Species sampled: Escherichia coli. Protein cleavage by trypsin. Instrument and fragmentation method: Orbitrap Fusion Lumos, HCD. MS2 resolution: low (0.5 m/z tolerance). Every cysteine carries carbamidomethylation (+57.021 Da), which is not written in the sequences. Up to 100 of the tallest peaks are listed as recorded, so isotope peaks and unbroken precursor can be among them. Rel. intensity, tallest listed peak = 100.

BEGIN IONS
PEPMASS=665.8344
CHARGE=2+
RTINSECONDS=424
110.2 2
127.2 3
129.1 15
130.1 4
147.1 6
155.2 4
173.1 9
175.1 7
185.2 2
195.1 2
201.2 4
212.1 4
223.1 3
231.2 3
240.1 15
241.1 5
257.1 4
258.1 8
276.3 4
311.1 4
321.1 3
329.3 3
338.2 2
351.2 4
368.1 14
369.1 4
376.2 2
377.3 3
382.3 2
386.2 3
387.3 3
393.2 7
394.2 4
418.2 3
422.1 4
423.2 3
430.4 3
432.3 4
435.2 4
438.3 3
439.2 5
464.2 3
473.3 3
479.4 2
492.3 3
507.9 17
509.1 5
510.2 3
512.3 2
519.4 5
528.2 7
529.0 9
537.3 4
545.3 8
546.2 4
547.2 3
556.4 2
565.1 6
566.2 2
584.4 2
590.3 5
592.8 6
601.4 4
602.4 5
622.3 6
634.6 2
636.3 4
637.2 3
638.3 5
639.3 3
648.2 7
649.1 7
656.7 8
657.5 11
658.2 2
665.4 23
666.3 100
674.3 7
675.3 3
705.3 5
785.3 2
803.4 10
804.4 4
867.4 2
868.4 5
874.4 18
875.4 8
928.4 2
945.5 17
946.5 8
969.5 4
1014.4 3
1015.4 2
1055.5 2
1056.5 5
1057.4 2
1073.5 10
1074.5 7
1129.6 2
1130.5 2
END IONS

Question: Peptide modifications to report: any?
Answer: No modifications to list.

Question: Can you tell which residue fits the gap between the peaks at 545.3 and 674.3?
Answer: The gap comes to 129.0. The residue that fits is glutamate (E), residue mass 129.0.

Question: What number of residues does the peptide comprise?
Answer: It contains 11 residues.

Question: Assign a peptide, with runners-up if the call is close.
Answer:
1. EQQAAEELREK - 0.99

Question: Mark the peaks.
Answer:
* 147.1 = y1
* 276.3 = y2
* 432.3 = y3
* 545.3 = y4
* 674.3 = y5
* 803.4 = y6
* 874.4 = y7
* 945.5 = y8
* 473.3 = y8^2
* 1073.5 = y9
* 537.3 = y9^2
* 601.4 = y10^2
* 258.1 = b2
* 386.2 = b3
* 528.2 = b5
* 1055.5 = b9
* 129.1 = y1-H2O
* 785.3 = y6-H2O
* 928.4 = y8-NH3
* 1056.5 = y9-NH3
* 240.1 = b2-H2O
* 368.1 = b3-H2O
* 439.2 = b4-H2O
* 656.7 = parent-H2O^2
* 675.3 = y5 isotope
* 804.4 = y6 isotope
* 875.4 = y7 isotope
* 946.5 = y8 isotope
* 1057.4 = y9-NH3 isotope
* 1074.5 = y9 isotope